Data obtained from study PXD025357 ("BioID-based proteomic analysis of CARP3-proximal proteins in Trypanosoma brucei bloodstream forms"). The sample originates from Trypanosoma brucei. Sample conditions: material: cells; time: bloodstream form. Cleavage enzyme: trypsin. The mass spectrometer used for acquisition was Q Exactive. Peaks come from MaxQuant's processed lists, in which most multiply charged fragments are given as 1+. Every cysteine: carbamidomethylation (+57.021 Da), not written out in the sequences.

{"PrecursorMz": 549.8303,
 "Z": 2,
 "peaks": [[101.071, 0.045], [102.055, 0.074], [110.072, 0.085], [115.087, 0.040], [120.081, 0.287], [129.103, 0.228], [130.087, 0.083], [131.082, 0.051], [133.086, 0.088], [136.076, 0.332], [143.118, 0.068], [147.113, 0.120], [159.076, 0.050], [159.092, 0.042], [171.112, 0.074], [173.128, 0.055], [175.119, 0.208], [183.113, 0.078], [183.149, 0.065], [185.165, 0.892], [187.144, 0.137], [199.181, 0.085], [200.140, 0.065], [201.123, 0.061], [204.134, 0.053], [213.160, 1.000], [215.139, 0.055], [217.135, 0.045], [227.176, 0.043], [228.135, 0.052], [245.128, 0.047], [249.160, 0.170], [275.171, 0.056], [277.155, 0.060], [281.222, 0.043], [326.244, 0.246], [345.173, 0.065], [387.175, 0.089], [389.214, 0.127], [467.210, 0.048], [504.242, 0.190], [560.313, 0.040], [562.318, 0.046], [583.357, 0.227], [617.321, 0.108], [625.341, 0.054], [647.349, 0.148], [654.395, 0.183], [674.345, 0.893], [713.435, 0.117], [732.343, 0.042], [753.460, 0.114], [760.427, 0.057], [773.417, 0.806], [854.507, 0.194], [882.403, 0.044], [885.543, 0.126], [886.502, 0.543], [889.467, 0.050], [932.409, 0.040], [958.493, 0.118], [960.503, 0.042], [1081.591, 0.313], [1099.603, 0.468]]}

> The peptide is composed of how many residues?
It contains 11 residues.

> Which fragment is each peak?
147.113 is y(1); 204.134 is y(2); 275.171 is y(3); 389.214 is y(4); 504.242 is y(5); 617.321 is y(6); 674.345 is y(7); 773.417 is y(8); 886.502 is y(9); 213.160 is b(2); 326.244 is b(3); 129.103 is y(1)-H2O; 130.087 is y(1)-NH3; 185.165 is a(2); 143.118 is internal GL-CO; 171.112 is internal GL; 199.181 is internal LI-CO; 227.176 is internal LI

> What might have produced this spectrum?
VLIVGLDNAGK
Reliability: 99%